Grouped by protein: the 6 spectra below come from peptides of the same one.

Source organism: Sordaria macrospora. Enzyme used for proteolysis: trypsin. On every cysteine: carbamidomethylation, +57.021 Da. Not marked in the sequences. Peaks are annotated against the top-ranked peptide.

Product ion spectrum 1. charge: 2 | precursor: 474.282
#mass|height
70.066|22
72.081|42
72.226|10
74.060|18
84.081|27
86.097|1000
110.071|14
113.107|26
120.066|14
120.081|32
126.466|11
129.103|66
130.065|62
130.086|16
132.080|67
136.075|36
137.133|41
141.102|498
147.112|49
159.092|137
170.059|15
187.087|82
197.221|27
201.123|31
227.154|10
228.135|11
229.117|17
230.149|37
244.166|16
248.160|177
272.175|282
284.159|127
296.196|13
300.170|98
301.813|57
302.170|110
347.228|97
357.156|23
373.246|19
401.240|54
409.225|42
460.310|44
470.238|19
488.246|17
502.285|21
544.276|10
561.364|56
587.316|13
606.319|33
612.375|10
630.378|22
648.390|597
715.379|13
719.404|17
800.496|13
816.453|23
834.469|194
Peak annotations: {"72.08": "immonium V", "74.06": "immonium T", "84.08": "immonium K-NH3", "86.10": "immonium L/I", "129.10": "y1-H2O", "130.09": "y1-NH3", "147.11": "y1", "159.09": "immonium W", "201.12": "internal-VT", "230.15": "y2-H2O", "248.16": "y2", "272.18": "a2", "284.16": "internal-STL-H2O", "300.17": "b2", "302.17": "internal-STL", "347.23": "y3", "401.24": "internal-STLV", "409.23": "y7-NH3++", "460.31": "y4", "470.24": "b4-H2O", "488.25": "b4", "561.36": "y5", "630.38": "y6-H2O", "648.39": "y6", "816.45": "y7-H2O", "834.47": "y7"}
Ranked matches:
#1 IWSTLVTK	0.99

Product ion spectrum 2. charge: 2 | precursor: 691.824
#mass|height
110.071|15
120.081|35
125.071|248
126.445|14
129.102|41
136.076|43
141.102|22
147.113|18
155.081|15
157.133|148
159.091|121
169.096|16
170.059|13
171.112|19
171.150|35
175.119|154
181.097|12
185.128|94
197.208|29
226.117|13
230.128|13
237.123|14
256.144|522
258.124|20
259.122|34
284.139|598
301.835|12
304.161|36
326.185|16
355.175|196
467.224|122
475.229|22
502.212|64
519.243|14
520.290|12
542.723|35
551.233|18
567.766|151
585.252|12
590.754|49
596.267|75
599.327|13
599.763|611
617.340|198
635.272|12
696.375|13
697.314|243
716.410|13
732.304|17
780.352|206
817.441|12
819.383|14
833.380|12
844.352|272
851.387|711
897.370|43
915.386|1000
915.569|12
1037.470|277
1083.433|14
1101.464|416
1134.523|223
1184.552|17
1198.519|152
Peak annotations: {"136.08": "immonium Y", "141.10": "internal-AP-CO", "157.13": "a2", "159.09": "immonium W", "169.10": "internal-AP", "175.12": "y1", "185.13": "b2", "230.13": "internal-WA-CO", "256.14": "internal-PW-CO", "258.12": "internal-WA", "284.14": "internal-PW", "304.16": "y2", "355.18": "internal-APW", "467.22": "y3", "502.21": "internal-PWAM[Oxidation]", "542.72": "y8-NH3++", "551.23": "y8++", "567.77": "y9-CH4SO++", "590.75": "y9-H2O++", "596.27": "y4", "599.76": "y9++", "697.31": "y5", "732.30": "internal-PWAM[Oxidation]TE", "780.35": "y6-CH4SO", "844.35": "y6", "851.39": "y7-CH4SO", "897.37": "y7-H2O", "915.39": "y7", "1037.47": "y8-CH4SO", "1101.46": "y8", "1134.52": "y9-CH4SO", "1198.52": "y9"}
Ranked matches:
#1 LAPWAM[Oxidation]TEYER	0.99

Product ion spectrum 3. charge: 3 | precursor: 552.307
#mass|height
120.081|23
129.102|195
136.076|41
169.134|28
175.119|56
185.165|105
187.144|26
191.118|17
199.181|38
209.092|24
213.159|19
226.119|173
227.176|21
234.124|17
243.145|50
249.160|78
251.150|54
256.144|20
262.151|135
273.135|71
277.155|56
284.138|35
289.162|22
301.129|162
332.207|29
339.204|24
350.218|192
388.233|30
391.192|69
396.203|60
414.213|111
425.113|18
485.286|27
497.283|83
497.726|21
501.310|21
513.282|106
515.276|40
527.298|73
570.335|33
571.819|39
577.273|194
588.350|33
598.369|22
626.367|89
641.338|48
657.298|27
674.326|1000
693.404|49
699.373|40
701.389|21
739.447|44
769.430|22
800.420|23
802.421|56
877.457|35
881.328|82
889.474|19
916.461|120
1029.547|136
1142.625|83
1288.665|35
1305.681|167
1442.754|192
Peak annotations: {"136.08": "immonium Y", "175.12": "y1", "185.17": "a2", "199.18": "internal-IL-CO", "213.16": "b2", "227.18": "internal-IL", "243.15": "internal-NK", "249.16": "internal-YI-CO", "251.15": "internal-LH", "256.14": "internal-PW-CO", "262.15": "y2", "273.14": "internal-HY-CO", "277.16": "internal-YI", "284.14": "internal-PW", "301.13": "internal-HY", "332.21": "b3-H2O", "350.22": "b3", "391.19": "y3", "414.21": "internal-LHY", "485.29": "a4", "513.28": "b4", "515.28": "y8++", "527.30": "internal-LHYI", "571.82": "y9++", "577.27": "y4", "598.37": "a5", "626.37": "b5", "657.30": "y5-NH3", "674.33": "y5", "739.45": "b6", "802.42": "y6", "916.46": "y7", "1029.55": "y8", "1142.63": "y9", "1288.67": "y10-NH3", "1442.75": "y11"}
Ranked matches:
#1 VLHYILNKPWESR	0.99

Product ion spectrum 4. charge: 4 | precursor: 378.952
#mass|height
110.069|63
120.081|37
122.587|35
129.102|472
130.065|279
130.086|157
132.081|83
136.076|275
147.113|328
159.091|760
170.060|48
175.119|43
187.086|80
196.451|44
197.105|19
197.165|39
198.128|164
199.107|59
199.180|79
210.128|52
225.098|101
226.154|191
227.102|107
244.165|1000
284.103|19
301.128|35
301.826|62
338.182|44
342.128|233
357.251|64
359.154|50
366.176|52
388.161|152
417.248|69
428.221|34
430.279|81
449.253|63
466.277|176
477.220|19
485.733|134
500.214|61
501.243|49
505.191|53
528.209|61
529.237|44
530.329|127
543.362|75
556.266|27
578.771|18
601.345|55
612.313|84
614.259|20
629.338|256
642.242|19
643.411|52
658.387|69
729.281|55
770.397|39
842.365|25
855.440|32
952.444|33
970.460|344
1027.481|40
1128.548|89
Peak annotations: {"110.07": "immonium H", "122.59": "y2++", "129.10": "y1-H2O", "130.09": "y1-NH3", "136.08": "immonium Y", "147.11": "y1", "159.09": "immonium W", "197.11": "internal-SH-CO", "199.11": "internal-PE-CO", "225.10": "internal-SH", "226.15": "y2-H2O", "227.10": "internal-PE", "244.17": "y2", "301.13": "internal-HY", "338.18": "internal-ISH", "342.13": "internal-PED", "357.25": "y3", "388.16": "internal-SHY", "428.22": "b7++", "449.25": "b4-NH3", "466.28": "b4", "477.22": "b8-NH3++", "485.73": "b8++", "501.24": "internal-ISHY", "505.19": "internal-YPED", "528.21": "internal-PEDW", "578.77": "b9++", "601.35": "a5", "612.31": "b5-NH3", "629.34": "b5", "855.44": "b7", "952.44": "b8-H2O", "970.46": "b8"}
Ranked matches:
#1 KISHYPEDWIPK	0.99

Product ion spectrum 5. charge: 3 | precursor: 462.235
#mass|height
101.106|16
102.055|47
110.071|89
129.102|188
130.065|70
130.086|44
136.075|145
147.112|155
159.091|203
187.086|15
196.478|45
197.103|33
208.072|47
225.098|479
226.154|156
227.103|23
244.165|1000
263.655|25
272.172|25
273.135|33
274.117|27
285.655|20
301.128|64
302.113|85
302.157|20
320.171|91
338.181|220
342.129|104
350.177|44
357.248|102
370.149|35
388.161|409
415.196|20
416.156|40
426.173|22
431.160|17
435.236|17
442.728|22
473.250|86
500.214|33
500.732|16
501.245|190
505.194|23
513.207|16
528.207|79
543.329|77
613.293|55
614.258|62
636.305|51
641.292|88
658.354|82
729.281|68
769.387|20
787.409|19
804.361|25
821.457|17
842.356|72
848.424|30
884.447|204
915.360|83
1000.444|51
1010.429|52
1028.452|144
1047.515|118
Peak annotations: {"101.11": "immonium K", "102.06": "immonium E", "110.07": "immonium H", "129.10": "y1-H2O", "130.09": "y1-NH3", "136.08": "immonium Y", "147.11": "y1", "159.09": "immonium W", "197.10": "internal-SH-CO", "225.10": "internal-SH", "226.15": "y2-H2O", "227.10": "internal-PE", "244.17": "y2", "263.66": "y4-NH3++", "272.17": "y4++", "273.14": "internal-HY-CO", "274.12": "internal-DW-CO", "301.13": "internal-HY", "302.11": "internal-DW", "320.17": "b3-H2O", "338.18": "b3", "342.13": "internal-PED", "357.25": "y3", "370.15": "internal-SHY-H2O", "388.16": "internal-SHY", "415.20": "internal-DWI", "442.73": "y7++", "473.25": "a4", "501.25": "b4", "505.19": "internal-YPED", "528.21": "internal-PEDW", "543.33": "y4", "636.31": "y10++", "641.29": "internal-PEDWI", "658.35": "y5", "769.39": "y6-H2O", "787.41": "y6", "842.36": "b7", "884.45": "y7", "1000.44": "a8", "1010.43": "b8-H2O", "1028.45": "b8", "1047.52": "y8"}
Ranked matches:
#1 ISHYPEDWIPK	0.99

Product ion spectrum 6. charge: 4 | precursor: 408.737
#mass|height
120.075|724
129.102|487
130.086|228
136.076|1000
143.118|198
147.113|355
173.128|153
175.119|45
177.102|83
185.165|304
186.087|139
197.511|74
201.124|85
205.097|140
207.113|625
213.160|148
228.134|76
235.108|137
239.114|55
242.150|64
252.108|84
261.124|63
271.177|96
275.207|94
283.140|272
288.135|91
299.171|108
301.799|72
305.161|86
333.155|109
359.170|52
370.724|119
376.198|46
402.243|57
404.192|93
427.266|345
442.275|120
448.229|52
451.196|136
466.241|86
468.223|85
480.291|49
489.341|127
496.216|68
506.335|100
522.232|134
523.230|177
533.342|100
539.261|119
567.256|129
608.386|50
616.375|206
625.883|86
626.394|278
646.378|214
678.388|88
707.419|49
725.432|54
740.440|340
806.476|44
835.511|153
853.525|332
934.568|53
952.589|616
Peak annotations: {"129.10": "y1-H2O", "130.09": "y1-NH3", "136.08": "immonium Y", "147.11": "y1", "177.10": "internal-FG-CO", "185.17": "internal-LV-CO", "186.09": "internal-GGA", "205.10": "internal-FG", "207.11": "a2", "213.16": "internal-LV", "228.13": "internal-LN", "235.11": "b2", "239.11": "internal-HT", "242.15": "internal-GAL", "252.11": "internal-NH", "275.21": "y2", "299.17": "internal-GGAL", "333.16": "internal-FGGA", "370.72": "y6++", "427.27": "y7++", "466.24": "internal-LNHT", "468.22": "a5", "480.29": "internal-HTLK", "489.34": "y4", "496.22": "b5", "533.34": "y9++", "539.26": "a6", "567.26": "b6", "608.39": "y5-H2O", "625.88": "y12++", "626.39": "y5", "740.44": "y6", "835.51": "y7-H2O", "853.53": "y7", "952.59": "y8"}
Ranked matches:
#1 AYFGGALVLNHTLKK	0.99

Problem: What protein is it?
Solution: Glycosyltransferase family 8 protein (SMACR_06656, A0A8S8ZWB6).

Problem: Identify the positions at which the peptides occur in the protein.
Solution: IWSTLVTK (10-17), AYFGGALVLNHTLKK (19-33), LAPWAMTEYER (87-97), KISHYPEDWIPK (136-147), ISHYPEDWIPK (137-147), VLHYILNKPWESR (249-261).

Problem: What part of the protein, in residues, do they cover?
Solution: They cover 59 of 311 residues (19%).